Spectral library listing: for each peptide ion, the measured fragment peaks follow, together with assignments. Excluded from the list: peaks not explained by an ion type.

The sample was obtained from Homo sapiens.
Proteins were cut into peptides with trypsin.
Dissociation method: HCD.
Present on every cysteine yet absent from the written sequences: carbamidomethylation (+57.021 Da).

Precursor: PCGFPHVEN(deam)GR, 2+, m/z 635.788
'110.072','15' "H immonium"
'120.081','8' "F immonium"
'175.119','10' "y1+"
'218.060','6' "internal CG"
'230.096','21' "a2+"
'232.141','64' "y2+"
'235.119','7' "internal PH"
'258.091','30' "b2+"
'315.112','32' "b3+"
'347.167','14' "y3+"
'356.672','5' "y6++"
'365.128','7' "internal CGF"
'405.199','18' "y7++"
'434.186','43' "a4+"
'462.181','27' "b4+"
'476.210','12' "y4+"
'507.243','4' "y9++"
'575.279','10' "y5+"
'578.257','6' "y10-H2O++"
'578.745','3' "y10-NH3++"
'587.259','23' "y10++"
'626.784','7' "p-H2O++"
'696.292','5' "b6+"
'712.338','11' "y6+"
'795.362','5' "b7+"
'809.391','100' "y7+"
'924.408','4' "b8+"
'956.461','7' "y8+"
'1013.481','33' "y9+"
'1039.430','8' "b9+"
'1173.512','14' "y10+"
Certainty: 0.99

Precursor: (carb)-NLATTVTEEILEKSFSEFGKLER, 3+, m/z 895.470
'130.061','6' "a1+"
'158.056','76' "b1+"
'173.129','7' "internal TV-CO"
'175.119','15' "y1+"
'183.113','7' "internal TV-H2O"
'185.092','6' "internal TT-H2O"
'201.124','5' "internal TV"
'203.103','5' "internal TT"
'231.098','8' "internal TE"
'243.134','5' "internal EI"
'243.145','15' "a2+"
'259.092','5' "internal EE"
'271.140','100' "b2+"
'325.151','8' "b3-NH3+"
'342.177','36' "b3+"
'360.140','23' "internal TEE"
'372.176','5' "internal EEI"
'417.246','7' "y3+"
'425.215','8' "b4-H2O+"
'443.225','7' "b4+"
'459.209','7' "internal VTEE"
'473.224','11' "internal TEEI"
'526.262','8' "b5-H2O+"
'602.362','11' "y5+"
'625.331','5' "b6-H2O+"
'664.354','7' "y11++"
'728.875','6' "y12++"
'749.430','13' "y6+"
'785.417','8' "y13++"
'841.959','8' "y14++"
'878.472','7' "y7+"
'906.481','8' "y15++"
'965.505','22' "y8+"
'971.002','8' "y16++"
'1021.526','28' "y17++"
'1071.060','15' "y18++"
'1112.574','25' "y9+"
'1121.583','15' "y19++"
'1172.108','22' "y20++"
'1198.618','4' "y21-H2O++"
'1199.606','65' "y10+"
'1207.626','14' "y21++"
'1208.129','23' "y21++ M+1"
'1327.700','34' "y11+"
'1456.744','35' "y12+"
'1569.827','35' "y13+"
'1682.911','10' "y14+"
'1683.913','11' "y14+ M+1"
'1811.951','5' "y15+"
Certainty: 0.99

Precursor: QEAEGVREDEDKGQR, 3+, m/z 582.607
'175.119','32' "y1+"
'201.088','9' "internal EA"
'230.114','14' "a2+"
'240.098','15' "b2-H2O+"
'241.082','24' "b2-NH3+"
'258.109','10' "b2+"
'302.164','6' "y5++"
'311.136','6' "b3-H2O+"
'312.119','13' "b3-NH3+"
'357.681','6' "y6-H2O++"
'360.199','26' "y3+"
'473.228','5' "y12+++"
'488.295','50' "y4+"
'498.724','8' "b9-H2O++"
'558.262','9' "y9-NH3++"
'566.771','9' "y9++"
'576.604','100' "p-H2O+++"
'603.324','7' "y5+"
'616.306','7' "y10++"
'620.758','11' "b11-H2O++"
'636.305','8' "y11-NH3++"
'644.816','59' "y11++"
'700.335','12' "y12-H2O++"
'709.337','36' "y12++"
'732.362','13' "y6+"
'735.853','6' "y13-H2O++"
'736.345','10' "y13-NH3++"
'744.856','71' "y13++"
'800.371','7' "y14-H2O++"
'809.377','21' "y14++"
'847.396','7' "y7+"
'997.427','7' "b9-NH3+"
'1241.503','7' "b11-NH3+"
Certainty: 0.99

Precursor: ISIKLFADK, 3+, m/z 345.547
'120.082','7' "F immonium"
'129.103','76' "y1-H2O+"
'130.087','13' "y1-NH3+"
'147.113','18' "y1+"
'173.129','100' "a2+"
'201.124','16' "b2+"
'233.166','4' "internal LF-CO"
'242.187','4' "internal IK"
'244.130','2' "y2-H2O+"
'245.112','3' "y2-NH3+"
'261.161','5' "internal LF"
'262.140','18' "y2+"
'315.167','1' "y3-H2O+"
'329.220','2' "internal SIK"
'332.199','2' "internal LFA"
'333.177','20' "y3+"
'334.143','2' "internal FAD"
'352.704','6' "y6-NH3++"
'361.217','21' "y6++"
'389.257','2' "internal KLF"
'417.757','5' "y7++"
'424.293','6' "b4-H2O+"
'442.306','8' "b4+"
'447.226','3' "internal LFAD"
'460.293','6' "internal KLFA"
'461.275','45' "y8++"
'480.247','34' "y4+"
'575.321','11' "y5-H2O+"
'593.331','53' "y5+"
'703.418','5' "y6-H2O+"
'704.406','4' "y6-NH3+"
'721.426','65' "y6+"
Certainty: 0.99

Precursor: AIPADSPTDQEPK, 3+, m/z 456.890
'129.103','32' "y1-H2O+"
'130.087','18' "y1-NH3+"
'147.114','19' "y1+"
'157.135','100' "a2+"
'185.130','19' "b2+"
'226.157','14' "y2-H2O+"
'244.167','58' "y2+"
'284.126','25' "internal PAD"
'355.200','14' "y3-H2O+"
'371.159','18' "internal PADS"
'483.263','4' "y4-H2O+"
'484.245','5' "y4-NH3+"
'501.271','17' "y4+"
'616.299','18' "y5+"
'796.388','5' "y7-H2O+"
'814.402','14' "y7+"
'1016.455','12' "y9+"
'1087.503','3' "y10+"
Certainty: 0.90

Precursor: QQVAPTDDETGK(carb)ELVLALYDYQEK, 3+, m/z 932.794
'129.102','24' "y1-H2O+"
'130.086','12' "y1-NH3+"
'136.076','11' "Y immonium"
'147.113','32' "y1+"
'215.139','13' "internal EL-CO"
'240.098','12' "b2-NH3+"
'243.134','13' "internal EL"
'257.124','15' "b2+"
'276.157','10' "y2+"
'339.166','45' "b3-NH3+"
'356.193','20' "b3+"
'404.214','10' "y3+"
'409.219','18' "b4-H2O+"
'410.204','26' "b4-NH3+"
'427.230','37' "b4+"
'567.278','23' "y4+"
'648.791','12' "b12-NH3++"
'657.303','20' "b12++"
'682.305','25' "y5+"
'712.820','15' "b13-H2O++"
'713.315','16' "b13-NH3++"
'721.825','43' "b13++"
'778.362','16' "b14++"
'827.901','12' "b15++"
'845.370','73' "y6+"
'958.453','65' "y7+"
'984.426','14' "b9+"
'1029.490','82' "y8+"
'1085.474','16' "b10+"
'1142.576','100' "y9+"
'1241.641','44' "y10+"
'1354.726','17' "y11+"
'1483.774','13' "y12+"
Certainty: 0.99